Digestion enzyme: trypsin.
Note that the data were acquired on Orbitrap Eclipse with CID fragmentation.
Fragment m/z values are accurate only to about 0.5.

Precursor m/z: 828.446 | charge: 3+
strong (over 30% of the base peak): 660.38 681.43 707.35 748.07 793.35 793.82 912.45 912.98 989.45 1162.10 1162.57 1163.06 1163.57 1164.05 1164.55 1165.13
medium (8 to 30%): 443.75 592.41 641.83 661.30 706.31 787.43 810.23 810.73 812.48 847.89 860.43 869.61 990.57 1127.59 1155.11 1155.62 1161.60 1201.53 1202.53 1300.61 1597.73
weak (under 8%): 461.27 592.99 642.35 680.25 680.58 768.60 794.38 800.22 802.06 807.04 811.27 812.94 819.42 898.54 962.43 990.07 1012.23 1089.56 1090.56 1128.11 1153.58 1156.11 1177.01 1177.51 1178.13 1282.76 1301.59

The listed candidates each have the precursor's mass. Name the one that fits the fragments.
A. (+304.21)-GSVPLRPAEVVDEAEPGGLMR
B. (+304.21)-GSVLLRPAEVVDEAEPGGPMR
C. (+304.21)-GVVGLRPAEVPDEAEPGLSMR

C - (+304.21)-GVVGLRPAEVPDEAEPGLSMR.

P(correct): 99%
Annotation: 443.75 = b6 2+, 461.27 = b2, 592.41 = b9 2+ or y11-H2O 2+, 641.83 = b10 2+ or y12-H2O 2+, 660.38 = y6, 661.30 = y6 isotope, 681.43 = b11-H2O 2+, 706.31 = y13-H2O 2+, 748.07 = b12 2+, 812.48 = b13 2+, 847.89 = b14 2+, 860.43 = y8, 869.61 = b6-NH3, 912.45 = b15 2+, 962.43 = y18 2+, 989.45 = y9, 1012.23 = y19 2+, 1089.56 = b19 2+, 1155.11 = b20 2+, 1201.53 = y11, 1202.53 = y11 isotope, 1282.76 = b10, 1300.61 = y12, 1301.59 = y12 isotope, 1597.73 = y15